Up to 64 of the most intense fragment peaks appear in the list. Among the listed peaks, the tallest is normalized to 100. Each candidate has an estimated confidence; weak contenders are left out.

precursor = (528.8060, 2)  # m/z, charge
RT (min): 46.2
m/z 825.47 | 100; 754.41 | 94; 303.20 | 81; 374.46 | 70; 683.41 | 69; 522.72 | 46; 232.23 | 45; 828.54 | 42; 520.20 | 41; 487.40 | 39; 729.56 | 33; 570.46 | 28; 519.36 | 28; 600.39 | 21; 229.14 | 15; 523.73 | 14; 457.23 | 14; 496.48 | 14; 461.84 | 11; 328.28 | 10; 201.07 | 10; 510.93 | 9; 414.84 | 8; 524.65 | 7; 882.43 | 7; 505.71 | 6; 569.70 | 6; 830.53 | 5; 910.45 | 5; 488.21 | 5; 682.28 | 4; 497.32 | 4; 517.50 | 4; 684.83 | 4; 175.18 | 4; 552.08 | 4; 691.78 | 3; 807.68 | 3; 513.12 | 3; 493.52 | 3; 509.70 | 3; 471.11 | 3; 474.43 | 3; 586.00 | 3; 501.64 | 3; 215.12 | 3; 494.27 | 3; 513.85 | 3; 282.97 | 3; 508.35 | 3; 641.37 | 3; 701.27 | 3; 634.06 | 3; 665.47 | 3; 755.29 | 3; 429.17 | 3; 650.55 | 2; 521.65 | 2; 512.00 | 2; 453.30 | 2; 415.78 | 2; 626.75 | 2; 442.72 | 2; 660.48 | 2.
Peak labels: [(175.18, "y1"), (232.23, "y2"), (303.20, "y3"), (487.40, "y5"), (600.39, "y6"), (729.56, "y7"), (828.54, "y8"), (414.84, "y8(2+)"), (229.14, "b2"), (328.28, "b3"), (457.23, "b4"), (570.46, "b5"), (683.41, "b6"), (754.41, "b7"), (825.47, "b8"), (882.43, "b9"), (215.12, "y2-17"), (665.47, "b6-18"), (201.07, "a2"), (429.17, "a4"), (520.20, "precursor-18(2+)"), (488.21, "y5 13C"), (755.29, "b7 13C")]
Peptide: DIVELIAAGR
P(correct): 0.99
Mods: none | Theoretical neutral mass: 1055.5975 Da | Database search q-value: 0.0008 | Precursor neutral mass: 1055.597 Da | Order not shown by the fragments: D1-I2

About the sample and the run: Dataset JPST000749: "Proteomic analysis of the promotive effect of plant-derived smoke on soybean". Sample details: organism: Glycine max (soybean). Digest: trypsin. The spectra were recorded on LTQ Orbitrap. Fragment m/z values are accurate only to about 0.5.